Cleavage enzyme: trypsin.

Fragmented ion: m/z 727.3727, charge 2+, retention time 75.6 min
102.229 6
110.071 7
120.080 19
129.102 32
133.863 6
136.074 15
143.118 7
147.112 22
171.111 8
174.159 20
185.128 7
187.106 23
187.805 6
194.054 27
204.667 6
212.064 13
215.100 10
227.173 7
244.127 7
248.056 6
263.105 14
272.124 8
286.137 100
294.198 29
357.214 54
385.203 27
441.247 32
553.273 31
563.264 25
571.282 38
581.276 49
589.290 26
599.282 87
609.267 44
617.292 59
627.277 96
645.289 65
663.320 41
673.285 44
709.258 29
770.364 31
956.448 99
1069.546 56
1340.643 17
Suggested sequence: LGDVIWDDVFFK
Estimated confidence: very strong
Alternative assignments: nothing close
Chemical formula: C71H100N14O19
Calculated monoisotopic mass: 1452.7289 Da
Intensity explained: 34%
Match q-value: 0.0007
Ion assignments: 120.080 Imm-F | 129.102 y1-H2O | 143.118 a2 | 147.112 y1 | 171.111 b2 | 272.124 int GDV | 286.137 b3 | 385.203 b4 | 441.247 y3 | 770.364 y6 | 956.448 y7 | 1069.546 y8 | 1340.643 y11